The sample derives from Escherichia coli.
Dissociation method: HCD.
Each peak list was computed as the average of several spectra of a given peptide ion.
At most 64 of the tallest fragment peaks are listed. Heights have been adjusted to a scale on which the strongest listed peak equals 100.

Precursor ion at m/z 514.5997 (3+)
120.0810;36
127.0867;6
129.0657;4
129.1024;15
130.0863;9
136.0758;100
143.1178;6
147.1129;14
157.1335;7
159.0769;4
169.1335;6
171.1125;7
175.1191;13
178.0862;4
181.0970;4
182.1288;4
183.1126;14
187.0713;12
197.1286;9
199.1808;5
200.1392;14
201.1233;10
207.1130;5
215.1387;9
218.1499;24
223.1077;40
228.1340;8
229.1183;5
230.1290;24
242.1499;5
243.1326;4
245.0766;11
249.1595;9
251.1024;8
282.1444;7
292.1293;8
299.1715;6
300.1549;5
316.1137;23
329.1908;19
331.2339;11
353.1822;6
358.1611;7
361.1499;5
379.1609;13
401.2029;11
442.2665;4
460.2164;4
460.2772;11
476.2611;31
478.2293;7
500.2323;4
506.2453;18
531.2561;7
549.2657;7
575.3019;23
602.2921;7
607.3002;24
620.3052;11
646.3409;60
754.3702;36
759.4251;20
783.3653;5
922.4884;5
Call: SYQVAAYLADEIAK (confident)
PTMs: none
Monoisotopic mass: 1540.7773 Da
Explained intensity: 64%
Peak annotations:
  147.1129 y_1
  218.1499 y_2
  331.2339 y_3
  460.2772 y_4
  575.3019 y_5
  646.3409 y_6
  759.4251 y_7
  922.4884 y_8
  251.1024 b_2
  379.1609 b_3
  478.2293 b_4
  549.2657 b_5
  620.3052 b_6
  783.3653 b_7
  129.1024 y_1-H2O
  130.0863 y_1-NH3
  200.1392 y_2-H2O
  201.1233 y_2-NH3
  442.2665 y_4-H2O
  361.1499 b_3-H2O
  460.2164 b_4-H2O
  531.2561 b_5-H2O
  602.2921 b_6-H2O
  223.1077 a_2
  143.1178 int(VA-CO)
  159.0769 int(AD-CO)
  171.1125 int(VA)
  187.0713 int(AD)
  215.1387 int(EI-CO)
  228.1340 int(QV)
  242.1499 int(VAA)
  243.1326 int(EI)
  245.0766 int(DE)
  292.1293 int(YQ)
  299.1715 int(QVA)
  300.1549 int(LAD)
  316.1137 int(ADE)
  358.1611 int(DEI)
  136.0758 immonium Y